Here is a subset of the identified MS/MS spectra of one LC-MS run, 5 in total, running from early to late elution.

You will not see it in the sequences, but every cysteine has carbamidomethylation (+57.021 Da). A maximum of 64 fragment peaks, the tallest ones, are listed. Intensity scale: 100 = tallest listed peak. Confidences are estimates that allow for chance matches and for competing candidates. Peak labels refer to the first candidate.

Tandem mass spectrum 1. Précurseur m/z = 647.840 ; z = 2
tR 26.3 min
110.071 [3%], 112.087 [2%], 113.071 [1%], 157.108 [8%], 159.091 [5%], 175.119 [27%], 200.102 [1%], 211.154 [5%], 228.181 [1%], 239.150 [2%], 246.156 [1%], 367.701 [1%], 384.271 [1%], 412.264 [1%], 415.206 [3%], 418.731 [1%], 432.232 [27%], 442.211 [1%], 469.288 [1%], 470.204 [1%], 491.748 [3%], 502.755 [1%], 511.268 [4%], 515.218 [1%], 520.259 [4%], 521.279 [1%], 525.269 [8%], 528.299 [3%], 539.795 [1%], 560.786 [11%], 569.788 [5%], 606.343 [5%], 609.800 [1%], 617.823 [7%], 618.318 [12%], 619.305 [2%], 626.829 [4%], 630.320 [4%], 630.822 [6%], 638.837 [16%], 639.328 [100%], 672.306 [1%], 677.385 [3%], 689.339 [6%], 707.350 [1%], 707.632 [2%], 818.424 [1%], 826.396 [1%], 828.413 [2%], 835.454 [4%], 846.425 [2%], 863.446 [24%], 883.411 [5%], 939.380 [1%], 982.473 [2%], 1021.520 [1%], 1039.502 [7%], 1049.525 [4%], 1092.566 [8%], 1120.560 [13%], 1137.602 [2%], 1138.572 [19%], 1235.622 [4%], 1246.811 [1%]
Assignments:
m/z 639.328: precursor-NH3++
m/z 432.232: y3+
m/z 175.119: y1+
m/z 863.446: b9+
m/z 1138.572: y11+
m/z 638.837: precursor-H2O++
m/z 1120.560: b11+
m/z 560.786: b11++
m/z 1092.566: a11+
m/z 525.269: b10++
m/z 157.108: y1-H2O+
m/z 1039.502: y10+
m/z 689.339: y6+
m/z 606.343: b6+
m/z 569.788: y11++
m/z 883.411: y8+
m/z 159.091: immonium W
m/z 835.454: a9+
m/z 520.259: y10++
m/z 1049.525: b10+
m/z 491.748: y9++
m/z 677.385: b7+
m/z 415.206: y3-NH3+
m/z 110.071: immonium H
m/z 846.425: b9-NH3+
m/z 112.087: immonium R-NH3
m/z 982.473: y9+
m/z 239.150: b2-NH3+
m/z 826.396: y7+
m/z 246.156: y2+
m/z 412.264: b4+
m/z 469.288: b5+
m/z 384.271: a4+
m/z 672.306: y6-NH3+
m/z 367.701: b8++
m/z 228.181: a2+
m/z 442.211: y8++
Putative peptide: RVGVGHAGEWAR
Confidence in the match: firm
Neutral mass: 1293.665 Da

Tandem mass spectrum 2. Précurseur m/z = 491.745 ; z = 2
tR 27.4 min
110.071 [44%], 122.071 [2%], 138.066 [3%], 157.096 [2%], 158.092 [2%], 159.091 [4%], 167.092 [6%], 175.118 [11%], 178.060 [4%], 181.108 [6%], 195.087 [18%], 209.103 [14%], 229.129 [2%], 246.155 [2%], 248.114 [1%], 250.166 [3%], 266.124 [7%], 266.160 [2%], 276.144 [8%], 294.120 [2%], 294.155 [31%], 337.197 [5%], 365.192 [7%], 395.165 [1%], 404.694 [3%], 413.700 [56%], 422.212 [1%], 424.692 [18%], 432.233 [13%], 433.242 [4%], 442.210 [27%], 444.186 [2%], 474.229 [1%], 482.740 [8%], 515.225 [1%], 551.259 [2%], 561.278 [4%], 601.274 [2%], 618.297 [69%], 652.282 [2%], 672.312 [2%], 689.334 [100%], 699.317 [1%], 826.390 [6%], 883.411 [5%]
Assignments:
m/z 689.334: y6+
m/z 618.297: y5+
m/z 413.700: y7++
m/z 110.071: immonium H
m/z 294.155: b3+
m/z 442.210: y8++
m/z 195.087: internal GH
m/z 209.103: internal HA
m/z 432.233: y3+
m/z 175.118: y1+
m/z 482.740: precursor-H2O++
m/z 276.144: b3-H2O+
m/z 365.192: b4+
m/z 266.124: internal GHA
m/z 181.108: internal HA-CO
m/z 826.390: y7+
m/z 167.092: internal GH-CO
m/z 337.197: a4+
m/z 883.411: y8+
m/z 159.091: immonium W
m/z 561.278: y4+
m/z 158.092: y1-NH3+
m/z 266.160: a3+
m/z 672.312: y6-NH3+
m/z 444.186: internal AGEW
m/z 246.155: y2+
m/z 601.274: y5-NH3+
m/z 229.129: y2-NH3+
m/z 551.259: b6+
m/z 157.096: b2+
m/z 422.212: b5+
m/z 395.165: internal HAGE
Putative peptide: VGHAGEWAR
Confidence in the match: firm
Neutral mass: 981.475 Da

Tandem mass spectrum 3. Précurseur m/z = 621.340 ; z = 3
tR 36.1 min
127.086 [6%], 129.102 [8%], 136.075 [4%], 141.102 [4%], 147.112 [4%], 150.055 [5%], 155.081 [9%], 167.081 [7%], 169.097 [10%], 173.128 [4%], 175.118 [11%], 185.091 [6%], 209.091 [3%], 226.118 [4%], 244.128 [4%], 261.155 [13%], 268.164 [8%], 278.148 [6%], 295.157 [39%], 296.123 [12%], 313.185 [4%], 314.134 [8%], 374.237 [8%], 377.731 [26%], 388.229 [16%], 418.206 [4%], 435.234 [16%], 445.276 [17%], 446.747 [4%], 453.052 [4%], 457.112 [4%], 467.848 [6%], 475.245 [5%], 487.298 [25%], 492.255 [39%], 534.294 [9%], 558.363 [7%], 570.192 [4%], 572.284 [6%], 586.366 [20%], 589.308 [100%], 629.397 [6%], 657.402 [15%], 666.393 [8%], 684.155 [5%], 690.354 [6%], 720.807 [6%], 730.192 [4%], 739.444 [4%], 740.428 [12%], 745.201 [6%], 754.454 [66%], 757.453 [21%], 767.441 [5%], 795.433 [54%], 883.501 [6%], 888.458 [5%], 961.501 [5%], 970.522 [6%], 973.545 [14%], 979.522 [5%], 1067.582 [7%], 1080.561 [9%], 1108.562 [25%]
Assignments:
m/z 754.454: y8+
m/z 795.433: b7+
m/z 377.731: y8++
m/z 487.298: y5+
m/z 1108.562: b10+
m/z 586.366: y6+
m/z 388.229: y4+
m/z 657.402: y7+
m/z 296.123: internal EPS-H2O
m/z 175.118: y1+
m/z 534.294: y11++
m/z 1080.561: a10+
m/z 666.393: b6+
m/z 268.164: internal GPL
m/z 314.134: internal EPS
m/z 1067.582: y11+
m/z 883.501: y9+
m/z 970.522: y10+
m/z 961.501: b9-H2O+
m/z 767.441: a7+
m/z 979.522: b9+
m/z 313.185: internal VAAA
m/z 446.747: b8++
Putative peptide: LERGPLEPSEPAVVAAAR
Confidence in the match: firm
Neutral mass: 1860.998 Da

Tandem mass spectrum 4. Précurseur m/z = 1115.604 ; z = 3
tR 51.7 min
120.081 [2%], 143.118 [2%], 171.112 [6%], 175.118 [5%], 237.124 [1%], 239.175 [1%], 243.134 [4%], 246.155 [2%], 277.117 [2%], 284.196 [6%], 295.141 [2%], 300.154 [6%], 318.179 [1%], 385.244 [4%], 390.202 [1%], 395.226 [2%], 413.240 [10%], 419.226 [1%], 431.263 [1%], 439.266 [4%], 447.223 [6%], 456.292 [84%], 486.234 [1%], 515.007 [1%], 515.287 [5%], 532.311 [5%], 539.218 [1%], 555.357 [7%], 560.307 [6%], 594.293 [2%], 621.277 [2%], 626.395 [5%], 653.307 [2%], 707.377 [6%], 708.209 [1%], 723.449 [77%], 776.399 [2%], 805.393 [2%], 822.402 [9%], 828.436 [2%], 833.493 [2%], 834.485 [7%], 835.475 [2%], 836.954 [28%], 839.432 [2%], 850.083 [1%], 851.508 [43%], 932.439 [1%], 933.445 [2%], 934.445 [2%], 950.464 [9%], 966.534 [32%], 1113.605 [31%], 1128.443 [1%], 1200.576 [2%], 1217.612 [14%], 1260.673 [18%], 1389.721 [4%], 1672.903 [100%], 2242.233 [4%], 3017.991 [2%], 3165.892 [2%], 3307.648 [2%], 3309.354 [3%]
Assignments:
m/z 1672.903: b14+
m/z 456.292: y4+
m/z 723.449: y7+
m/z 851.508: y8+
m/z 966.534: y9+
m/z 1113.605: y10+
m/z 836.954: b14++
m/z 1260.673: y11+
m/z 413.240: internal LGLE
m/z 834.485: y8-NH3+
m/z 555.357: y5+
m/z 300.154: internal GLE
m/z 171.112: internal LG
m/z 447.223: internal GLEF
m/z 284.196: internal LGL
m/z 175.118: y1+
m/z 626.395: y6+
m/z 439.266: y4-NH3+
m/z 243.134: internal LE
m/z 1389.721: y12+
m/z 143.118: internal LG-CO
m/z 246.155: y2+
m/z 828.436: b14-NH3++
m/z 120.081: immonium F
m/z 295.141: internal FF
m/z 277.117: internal EF
m/z 390.202: internal LEF
Putative peptide: [Acetyl]-RSIYFSSPKGHLTRLGLEFFDQPAVPLAR
Confidence in the match: good
Neutral mass: 3343.790 Da

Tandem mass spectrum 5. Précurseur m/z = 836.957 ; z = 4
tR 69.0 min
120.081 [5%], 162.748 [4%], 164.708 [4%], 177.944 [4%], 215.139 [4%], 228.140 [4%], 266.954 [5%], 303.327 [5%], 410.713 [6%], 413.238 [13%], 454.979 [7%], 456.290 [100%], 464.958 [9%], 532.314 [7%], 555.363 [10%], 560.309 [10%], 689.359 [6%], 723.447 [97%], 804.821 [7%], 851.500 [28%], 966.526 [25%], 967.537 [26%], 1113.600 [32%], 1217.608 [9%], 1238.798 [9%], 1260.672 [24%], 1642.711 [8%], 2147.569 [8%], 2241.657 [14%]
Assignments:
m/z 456.290: y4+
m/z 723.447: y7+
m/z 1113.600: y10+
m/z 851.500: y8+
m/z 967.537: y9+ M+1
m/z 966.526: y9+
m/z 1260.672: y11+
m/z 413.238: internal LGLE
m/z 555.363: y5+
m/z 120.081: immonium F
m/z 215.139: internal LT
Putative peptide: [Acetyl]-RSIYFSSPKGHLTRLGLEFFDQPAVPLAR
Confidence in the match: good
Neutral mass: 3343.799 Da

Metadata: Taxonomy: Homo sapiens. Fragmentation = HCD.